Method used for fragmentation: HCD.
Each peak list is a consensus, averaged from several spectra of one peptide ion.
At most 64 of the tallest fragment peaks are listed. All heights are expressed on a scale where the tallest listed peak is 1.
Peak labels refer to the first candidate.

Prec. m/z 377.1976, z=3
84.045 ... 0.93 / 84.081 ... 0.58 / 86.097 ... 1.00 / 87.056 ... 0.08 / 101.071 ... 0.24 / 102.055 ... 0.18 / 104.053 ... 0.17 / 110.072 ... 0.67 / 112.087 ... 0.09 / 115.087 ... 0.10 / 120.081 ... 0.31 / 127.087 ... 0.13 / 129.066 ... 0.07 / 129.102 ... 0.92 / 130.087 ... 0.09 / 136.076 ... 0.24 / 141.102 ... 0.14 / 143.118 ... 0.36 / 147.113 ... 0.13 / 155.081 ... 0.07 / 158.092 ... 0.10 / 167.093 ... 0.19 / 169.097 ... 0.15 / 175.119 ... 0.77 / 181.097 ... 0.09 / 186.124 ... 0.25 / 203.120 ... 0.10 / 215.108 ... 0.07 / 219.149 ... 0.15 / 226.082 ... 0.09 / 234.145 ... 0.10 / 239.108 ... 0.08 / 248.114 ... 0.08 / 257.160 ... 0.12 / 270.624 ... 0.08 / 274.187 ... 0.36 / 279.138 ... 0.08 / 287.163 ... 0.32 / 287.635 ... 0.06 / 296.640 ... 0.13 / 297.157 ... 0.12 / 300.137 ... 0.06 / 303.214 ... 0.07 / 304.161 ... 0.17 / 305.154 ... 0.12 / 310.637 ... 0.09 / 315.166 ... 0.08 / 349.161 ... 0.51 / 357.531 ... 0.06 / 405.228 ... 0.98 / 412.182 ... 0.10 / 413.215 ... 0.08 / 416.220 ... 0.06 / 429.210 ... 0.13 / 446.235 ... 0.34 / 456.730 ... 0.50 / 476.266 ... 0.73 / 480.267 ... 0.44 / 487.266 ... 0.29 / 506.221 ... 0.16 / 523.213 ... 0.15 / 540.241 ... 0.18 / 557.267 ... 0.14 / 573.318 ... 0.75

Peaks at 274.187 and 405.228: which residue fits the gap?
The spacing comes out at 131.041. That corresponds to methionine (M), residue mass 131.040.

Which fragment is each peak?
y1 +R at 175.119 | y2 +V at 274.187 | y3 +M at 405.228 | y3 2+ at 203.120 | y4 +A at 476.266 | y5 +P at 573.318 | y5 2+ at 287.163 | b2 +GK at 186.124 | b3 +E at 315.166 | b4 +N at 429.210 | b4 2+ at 215.108 | b5 +Q at 557.267 | b5 2+ at 279.138 | y2-NH3 at 257.160 | b2-NH3 at 169.097 | b3-H2O at 297.157 | b4-NH3 at 412.182 | b5-NH3 at 540.241 | b5-NH3 2+ at 270.624 | int. PAM at 300.137 | immonium E-H2O at 84.045 | immonium K-NH3 at 84.081 | immonium N at 87.056 | immonium Q at 101.071 | immonium E at 102.055 | immonium M at 104.053 | immonium R-NH3 at 112.087

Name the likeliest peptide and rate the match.
GKENQPAMVR
Reliability: firm

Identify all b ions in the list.
b2, b3, b4 and b5.

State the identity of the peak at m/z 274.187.
m/z 274.187 is identified as y2, representing the last 2 residues (VR), charge 1+.

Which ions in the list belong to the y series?
y1, y2, y3, y4 and y5.

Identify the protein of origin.
Uncharacterized metal-dependent hydrolase YcfH (ycfH, P0AFQ7), residues 216 to 225.